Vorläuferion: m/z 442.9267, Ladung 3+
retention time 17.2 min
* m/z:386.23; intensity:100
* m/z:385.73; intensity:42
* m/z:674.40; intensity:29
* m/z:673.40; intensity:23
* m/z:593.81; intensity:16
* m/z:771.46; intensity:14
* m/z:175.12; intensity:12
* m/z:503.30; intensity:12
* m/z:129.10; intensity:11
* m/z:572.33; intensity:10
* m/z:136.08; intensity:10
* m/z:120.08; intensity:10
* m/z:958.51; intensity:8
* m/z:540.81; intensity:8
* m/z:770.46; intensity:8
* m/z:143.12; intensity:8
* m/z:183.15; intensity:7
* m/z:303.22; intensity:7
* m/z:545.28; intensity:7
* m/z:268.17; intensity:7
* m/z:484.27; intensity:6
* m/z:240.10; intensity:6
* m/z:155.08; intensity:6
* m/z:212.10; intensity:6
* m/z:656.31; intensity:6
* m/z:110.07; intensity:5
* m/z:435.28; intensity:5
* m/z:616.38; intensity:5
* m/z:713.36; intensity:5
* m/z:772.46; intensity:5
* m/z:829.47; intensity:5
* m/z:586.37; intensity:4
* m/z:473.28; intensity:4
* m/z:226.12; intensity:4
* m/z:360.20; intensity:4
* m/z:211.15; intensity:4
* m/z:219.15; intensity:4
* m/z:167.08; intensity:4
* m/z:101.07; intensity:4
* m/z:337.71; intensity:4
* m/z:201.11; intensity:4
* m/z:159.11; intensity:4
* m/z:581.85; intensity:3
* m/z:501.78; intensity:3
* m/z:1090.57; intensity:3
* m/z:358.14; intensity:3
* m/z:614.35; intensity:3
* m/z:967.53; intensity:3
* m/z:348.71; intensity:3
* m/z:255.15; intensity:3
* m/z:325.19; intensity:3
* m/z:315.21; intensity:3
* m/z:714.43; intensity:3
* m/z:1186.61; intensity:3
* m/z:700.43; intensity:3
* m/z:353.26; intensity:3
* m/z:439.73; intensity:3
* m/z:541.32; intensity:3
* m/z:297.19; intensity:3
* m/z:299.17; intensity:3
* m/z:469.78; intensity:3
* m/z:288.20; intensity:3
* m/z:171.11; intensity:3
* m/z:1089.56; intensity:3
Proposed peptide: VFLADDHKILR (probable, 90%)
Mods: none; Elemental formula: C61H99N17O16; Calculated mass: 1325.7456 Da; Precursor mass error: +9.6 ppm; Backbone bonds with an ion: 5 of 10; Protein: Stage 0 sporulation protein A homolog (DEACI_0024, A0A8S0WDP1)
What each peak is:
175.12,y1
288.20,y2
967.53,y8
484.27,y8^2
540.81,y9^2
614.35,y10^2
219.15,a2
110.07,Imm-H
120.08,Imm-F

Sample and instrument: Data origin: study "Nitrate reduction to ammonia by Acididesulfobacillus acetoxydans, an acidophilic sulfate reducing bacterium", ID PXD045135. The sample was taken from Acididesulfobacillus acetoxydans. Sample conditions: strain: DSM 29876; material: cells; medium: anoxic basal medium with glycerol and yeast extract; time: mid-exponential phase; treatment: nitrate as electron acceptor (20 mM nitrate). Protease: trypsin. Precursors were fragmented using HCD; instrument: Orbitrap Exploris 480.